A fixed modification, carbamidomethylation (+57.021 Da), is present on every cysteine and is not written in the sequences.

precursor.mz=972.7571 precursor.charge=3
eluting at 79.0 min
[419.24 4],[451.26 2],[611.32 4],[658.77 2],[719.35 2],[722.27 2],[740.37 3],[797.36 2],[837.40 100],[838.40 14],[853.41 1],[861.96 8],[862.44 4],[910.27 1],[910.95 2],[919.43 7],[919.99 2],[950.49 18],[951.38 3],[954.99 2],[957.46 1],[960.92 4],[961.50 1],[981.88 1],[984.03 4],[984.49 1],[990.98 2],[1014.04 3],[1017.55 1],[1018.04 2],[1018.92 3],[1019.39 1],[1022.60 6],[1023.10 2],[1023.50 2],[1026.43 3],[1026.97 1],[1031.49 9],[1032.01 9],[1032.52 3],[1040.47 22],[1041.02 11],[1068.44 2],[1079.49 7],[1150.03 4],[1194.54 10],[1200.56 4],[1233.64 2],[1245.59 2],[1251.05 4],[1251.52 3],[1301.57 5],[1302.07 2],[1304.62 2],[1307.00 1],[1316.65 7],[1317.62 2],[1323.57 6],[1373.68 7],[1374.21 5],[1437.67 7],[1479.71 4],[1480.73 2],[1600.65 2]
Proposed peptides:
  VAGSTTTYVHNNAYNEDELPECFER (99%)
Modifications: only the fixed ones | Calculated monoisotopic mass: 2915.2668 Da | Share of listed intensity explained: 74% | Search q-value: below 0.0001 | Protein: Gfo/Idh/MocA-like oxidoreductase N-terminal domain-containing protein (AB1Y20_000186, A0AB34K8N8) | Taxon: Prymnesium parvum | Order not shown by the fragments: V1-A2, G3-S4, Y8-V9, H10-N12, P20-E21, C22-R25
Explained peaks:
[419.24 4] = y6 2+,[451.26 2] = unknown,[611.32 4] = y4,[658.77 2] = unknown,[719.35 2] = unknown,[722.27 2] = unknown,[740.37 3] = unknown,[797.36 2] = unknown,[837.40 100] = y6,[838.40 14] = y6 M+1,[853.41 1] = unknown,[861.96 8] = b16 2+,[862.44 4] = unknown,[910.27 1] = unknown,[910.95 2] = unknown,[919.43 7] = b17 2+,[919.99 2] = unknown,[950.49 18] = y7,[951.38 3] = y7 M+1,[954.99 2] = unknown,[957.46 1] = unknown,[960.92 4] = unknown,[961.50 1] = unknown,[981.88 1] = unknown,[984.03 4] = b18 2+,[984.49 1] = unknown,[990.98 2] = unknown,[1014.04 3] = unknown,[1017.55 1] = unknown,[1018.04 2] = unknown,[1018.92 3] = y16 2+,[1019.39 1] = unknown,[1022.60 6] = unknown,[1023.10 2] = unknown,[1023.50 2] = unknown,[1026.43 3] = unknown,[1026.97 1] = unknown,[1031.49 9] = b19-H2O 2+,[1032.01 9] = unknown,[1032.52 3] = unknown,[1040.47 22] = b19 2+,[1041.02 11] = unknown,[1068.44 2] = unknown,[1079.49 7] = y8,[1150.03 4] = y18 2+,[1194.54 10] = y9,[1200.56 4] = y19 2+,[1233.64 2] = unknown,[1245.59 2] = b12,[1251.05 4] = y20 2+,[1251.52 3] = unknown,[1301.57 5] = y21 2+,[1302.07 2] = unknown,[1304.62 2] = unknown,[1307.00 1] = unknown,[1316.65 7] = b13,[1317.62 2] = b13 M+1,[1323.57 6] = y10,[1373.68 7] = y23 2+,[1374.21 5] = unknown,[1437.67 7] = y11,[1479.71 4] = b14,[1480.73 2] = b14 M+1,[1600.65 2] = y12

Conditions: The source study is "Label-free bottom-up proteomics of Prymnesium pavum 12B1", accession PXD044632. The analysed material came from Prymnesium parvum. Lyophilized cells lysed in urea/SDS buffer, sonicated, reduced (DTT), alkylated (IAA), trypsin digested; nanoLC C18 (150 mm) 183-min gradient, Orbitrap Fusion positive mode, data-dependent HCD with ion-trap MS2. Recorded for this sample: strain: 12B1; material: lyophilized cell pellet; extract: tryptic peptides (urea/SDS lysate). Protease for the digest: trypsin. MS2 spectra: CID, acquired on Orbitrap Fusion. The fragment scans are low resolution (about ±0.5 m/z).